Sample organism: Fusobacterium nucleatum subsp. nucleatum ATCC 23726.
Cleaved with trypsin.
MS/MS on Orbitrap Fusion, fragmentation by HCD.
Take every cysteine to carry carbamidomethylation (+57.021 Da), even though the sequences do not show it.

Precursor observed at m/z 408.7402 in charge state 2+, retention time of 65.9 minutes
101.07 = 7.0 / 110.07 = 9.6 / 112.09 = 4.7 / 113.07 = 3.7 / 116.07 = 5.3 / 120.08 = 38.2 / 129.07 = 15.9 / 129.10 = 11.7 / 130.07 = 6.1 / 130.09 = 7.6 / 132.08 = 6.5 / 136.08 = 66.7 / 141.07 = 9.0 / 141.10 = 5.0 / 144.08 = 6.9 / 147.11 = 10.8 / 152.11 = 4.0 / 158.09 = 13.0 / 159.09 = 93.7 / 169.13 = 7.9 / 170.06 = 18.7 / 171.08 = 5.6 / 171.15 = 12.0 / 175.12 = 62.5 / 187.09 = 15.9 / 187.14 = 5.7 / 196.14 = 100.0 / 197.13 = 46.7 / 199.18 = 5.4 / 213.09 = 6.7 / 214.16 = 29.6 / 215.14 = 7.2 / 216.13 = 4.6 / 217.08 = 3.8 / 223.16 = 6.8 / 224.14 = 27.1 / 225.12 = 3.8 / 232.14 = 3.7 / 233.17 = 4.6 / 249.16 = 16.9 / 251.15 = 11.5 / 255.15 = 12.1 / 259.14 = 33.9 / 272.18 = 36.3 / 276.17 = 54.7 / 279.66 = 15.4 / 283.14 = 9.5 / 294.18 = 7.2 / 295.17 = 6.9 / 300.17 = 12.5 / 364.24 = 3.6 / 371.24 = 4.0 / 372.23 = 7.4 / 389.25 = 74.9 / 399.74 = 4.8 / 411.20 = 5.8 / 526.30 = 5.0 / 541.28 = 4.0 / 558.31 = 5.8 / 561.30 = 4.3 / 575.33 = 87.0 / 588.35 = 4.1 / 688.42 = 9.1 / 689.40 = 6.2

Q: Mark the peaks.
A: a1 (101.07), R-NH3 immonium (112.09), y1-NH3 (158.09), y1 (175.12), a2 (214.16), b2-H2O (224.14), b2-NH3 (225.12), y2 (232.14), y5-NH3²⁺ (279.66), parent-H2O²⁺ (399.74), y5-NH3 (558.31), y5 (575.33), y6 (688.42)

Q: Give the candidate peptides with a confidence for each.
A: QIVMLGR
Confidence in the match: 0.95
Not ruled out: none close

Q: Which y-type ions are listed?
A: y1, y2, y5 and y6.

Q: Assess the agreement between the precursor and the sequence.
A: The error is -3.5 ppm, given a calculated m/z of 408.7416.

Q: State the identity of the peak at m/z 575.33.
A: m/z 575.33, ion y5, the last 5 residues (VMLGR), charge 1+.

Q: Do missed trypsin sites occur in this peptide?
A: The peptide contains none.